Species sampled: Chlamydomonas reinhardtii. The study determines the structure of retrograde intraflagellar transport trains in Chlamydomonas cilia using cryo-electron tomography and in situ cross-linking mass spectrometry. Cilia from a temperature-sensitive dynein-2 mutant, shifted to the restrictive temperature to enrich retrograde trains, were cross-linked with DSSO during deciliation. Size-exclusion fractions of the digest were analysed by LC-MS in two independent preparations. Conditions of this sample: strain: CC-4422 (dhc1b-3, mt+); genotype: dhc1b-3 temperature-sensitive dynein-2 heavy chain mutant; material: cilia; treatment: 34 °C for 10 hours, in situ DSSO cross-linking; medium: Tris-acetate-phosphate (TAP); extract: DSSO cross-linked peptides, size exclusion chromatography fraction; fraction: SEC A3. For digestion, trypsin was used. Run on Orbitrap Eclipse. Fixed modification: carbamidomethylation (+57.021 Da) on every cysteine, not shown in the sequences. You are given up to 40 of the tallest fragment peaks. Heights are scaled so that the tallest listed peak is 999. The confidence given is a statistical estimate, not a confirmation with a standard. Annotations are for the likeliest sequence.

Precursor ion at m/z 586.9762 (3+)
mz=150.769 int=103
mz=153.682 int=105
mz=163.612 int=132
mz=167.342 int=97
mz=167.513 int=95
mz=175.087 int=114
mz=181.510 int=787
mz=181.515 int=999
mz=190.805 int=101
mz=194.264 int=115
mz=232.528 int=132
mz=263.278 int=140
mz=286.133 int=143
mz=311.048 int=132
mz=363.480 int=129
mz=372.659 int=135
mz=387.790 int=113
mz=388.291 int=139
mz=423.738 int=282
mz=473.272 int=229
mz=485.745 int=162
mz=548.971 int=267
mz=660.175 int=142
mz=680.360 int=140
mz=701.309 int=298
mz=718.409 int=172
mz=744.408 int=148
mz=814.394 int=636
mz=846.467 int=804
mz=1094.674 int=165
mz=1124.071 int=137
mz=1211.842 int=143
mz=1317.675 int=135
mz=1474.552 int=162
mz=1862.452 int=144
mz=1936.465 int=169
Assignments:
388.29  y3 +KLK
718.41  y6 +SQD
846.47  y8 +GA
423.74  y8++
473.27  y9++ +V
680.36  y13++
744.41  y14++ +K
701.31  b7
814.39  b8 +L
485.75  b10++ +VG
Top hit: DGVKADDLVGASQDKLK, 0.99
Molecular formula: C74H127N21O28 | Precursor error: -5.2 ppm | Explained intensity: 37% | Residues the ladder does not order: D1-V3, A5-D7, S12-D14, K15-K17